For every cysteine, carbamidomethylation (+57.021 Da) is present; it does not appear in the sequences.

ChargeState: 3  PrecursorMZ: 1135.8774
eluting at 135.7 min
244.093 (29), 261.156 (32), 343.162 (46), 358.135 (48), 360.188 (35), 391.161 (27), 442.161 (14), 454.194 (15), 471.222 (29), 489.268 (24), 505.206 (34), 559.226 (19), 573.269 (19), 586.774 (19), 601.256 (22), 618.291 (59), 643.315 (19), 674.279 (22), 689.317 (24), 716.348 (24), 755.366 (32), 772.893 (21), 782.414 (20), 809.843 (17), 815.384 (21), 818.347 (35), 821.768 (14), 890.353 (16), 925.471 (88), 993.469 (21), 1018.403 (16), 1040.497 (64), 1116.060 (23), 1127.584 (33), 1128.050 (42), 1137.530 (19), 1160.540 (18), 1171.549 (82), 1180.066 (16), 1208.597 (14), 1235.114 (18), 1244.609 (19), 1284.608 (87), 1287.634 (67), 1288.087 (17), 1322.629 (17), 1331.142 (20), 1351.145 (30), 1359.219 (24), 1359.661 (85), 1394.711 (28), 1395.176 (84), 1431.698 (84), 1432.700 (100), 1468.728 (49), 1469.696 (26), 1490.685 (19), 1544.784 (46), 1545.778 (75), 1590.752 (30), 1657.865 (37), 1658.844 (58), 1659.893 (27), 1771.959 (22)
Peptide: INDQFAGSSQQDSQELLLFLMDGLHEDLNK [fairly high, 90%]
PTMs: none
Error: -2.7 ppm
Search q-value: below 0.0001
From protein: Ubiquitin carboxyl-terminal hydrolase 8 (Usp8, G3H049)
Observed mass: 3404.610 Da
Residues the ladder does not order: I1-D3, G7-L16, G23-L24, H25-E26, D27-L28, N29-K30
Assigned peaks:
244.093 (29) [?], 261.156 (32) [y_2], 343.162 (46) [b_3], 358.135 (48) [int. NDQ], 360.188 (35) [?], 391.161 (27) [int. DQF], 442.161 (14) [?], 454.194 (15) [b_4-NH3], 471.222 (29) [b_4], 489.268 (24) [y_4], 505.206 (34) [int. NDQF], 559.226 (19) [?], 573.269 (19) [?], 586.774 (19) [?], 601.256 (22) [b_5-NH3], 618.291 (59) [b_5], 643.315 (19) [?], 674.279 (22) [?], 689.317 (24) [b_6], 716.348 (24) [y_12++], 755.366 (32) [y_6], 772.893 (21) [y_13++], 782.414 (20) [?], 809.843 (17) [?], 815.384 (21) [?], 818.347 (35) [?], 821.768 (14) [?], 890.353 (16) [?], 925.471 (88) [y_8], 993.469 (21) [?], 1018.403 (16) [?], 1040.497 (64) [y_9], 1116.060 (23) [?], 1127.584 (33) [?], 1128.050 (42) [?], 1137.530 (19) [?], 1160.540 (18) [?], 1171.549 (82) [y_10], 1180.066 (16) [?], 1208.597 (14) [?], 1235.114 (18) [y_21-NH3++], 1244.609 (19) [?], 1284.608 (87) [y_11], 1287.634 (67) [?], 1288.087 (17) [?], 1322.629 (17) [?], 1331.142 (20) [?], 1351.145 (30) [?], 1359.219 (24) [?], 1359.661 (85) [?], 1394.711 (28) [?], 1395.176 (84) [?], 1431.698 (84) [y_12], 1432.700 (100) [y_12 isotope], 1468.728 (49) [?], 1469.696 (26) [?], 1490.685 (19) [?], 1544.784 (46) [y_13], 1545.778 (75) [y_13 isotope], 1590.752 (30) [?], 1657.865 (37) [y_14], 1658.844 (58) [?], 1659.893 (27) [?], 1771.959 (22) [?]

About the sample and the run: Organism of origin: Cricetulus griseus. Digest: trypsin. How were the spectra acquired? On Orbitrap Eclipse, using HCD.